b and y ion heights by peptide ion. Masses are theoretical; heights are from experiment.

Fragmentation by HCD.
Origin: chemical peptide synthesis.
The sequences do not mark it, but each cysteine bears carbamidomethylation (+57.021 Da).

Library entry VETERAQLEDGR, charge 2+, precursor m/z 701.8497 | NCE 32
232.140  100 y2
1171.559  71 b10
587.794  29 y10 2+
1056.532  14 b9
229.118  10 b2
347.167  10 y3
472.749  10 y8 2+
788.390  10 y7
927.489  10 b8

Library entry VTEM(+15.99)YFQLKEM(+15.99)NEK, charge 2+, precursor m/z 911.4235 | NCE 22
811.365  100 y12 2+
794.371  67 y6
907.455  67 y7
666.276  50 y5
746.844  50 y11 2+
838.371  50 b13 2+
861.889  50 y13 2+
1182.582  50 y9
147.113  33 y1
477.201  33 b4
537.234  33 y4
1028.476  33 b8
1035.514  33 y8
1675.734  33 b13
276.155  17 y2
390.198  17 y3
640.265  17 b5
787.333  17 b6
915.392  17 b7
1345.646  17 y10

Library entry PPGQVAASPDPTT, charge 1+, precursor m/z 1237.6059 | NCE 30
920.447  100 b10
708.367  44 b8
621.336  34 b7
479.261  27 b5
550.298  25 b6
380.193  20 b4
530.246  16 y5
318.166  13 y3
617.278  10 y6
1140.553  5 y12
1118.548  4 b12
1043.500  3 y11
252.134  2 b3
688.315  2 y7
759.352  2 y8
805.420  2 b9
858.420  2 y9
433.193  1 y4

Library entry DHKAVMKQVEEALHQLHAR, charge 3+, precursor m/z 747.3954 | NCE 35
253.093  100 b2
761.417  37 y6
175.119  29 y1
624.358  29 y5
452.225  23 b4
383.215  19 y3
496.299  18 y4
381.212  17 y6 2+
930.499  15 y16 2+
874.501  12 y7
1203.623  12 y10
945.538  11 y8
246.156  10 y2
551.294  10 b5
779.926  10 y13 2+
994.547  10 y17 2+
1074.580  10 y9
845.446  8 y14 2+
682.334  7 b6
894.981  7 y15 2+
715.879  6 y12 2+
1302.691  6 y11
469.747  5 b8 2+
437.754  4 y7 2+
602.315  4 y10 2+
651.849  4 y11 2+
473.272  3 y8 2+
683.843  3 b12 2+
276.150  2 b5 2+
519.282  2 b9 2+
537.794  2 y9 2+
583.803  2 b10 2+
648.324  2 b11 2+
810.429  2 b7
929.486  2 b16 2+
938.488  2 b8
1430.750  2 y12
740.385  1 b13 2+
808.914  1 b14 2+
872.944  1 b15 2+

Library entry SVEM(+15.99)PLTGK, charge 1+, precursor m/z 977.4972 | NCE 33
515.319  100 y5
305.182  28 y3
316.150  24 b3
463.186  24 b4
187.108  11 b2
662.354  10 y6
673.323  7 b6
791.397  6 y7
418.266  5 y4
774.370  4 b7
204.134  3 y2
560.238  3 b5
147.113  2 y1

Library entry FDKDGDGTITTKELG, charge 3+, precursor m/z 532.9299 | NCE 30
648.356  100 y6
836.342  51 b8
547.309  44 y5
446.261  25 y4
189.123  21 y2
704.833  18 b13 2+
761.440  14 y7
324.682  12 y6 2+
735.294  12 b7
678.273  11 b6
263.103  9 b2
418.675  9 b8 2+
506.225  8 b4
381.224  6 y7 2+
525.741  5 b10 2+
949.426  5 b9
391.198  4 b3
563.246  4 b5
725.357  3 y14 2+
318.166  2 y3
339.640  2 b6 2+
368.151  2 b7 2+
667.844  2 y13 2+
640.312  1 b12 2+
1151.521  1 b11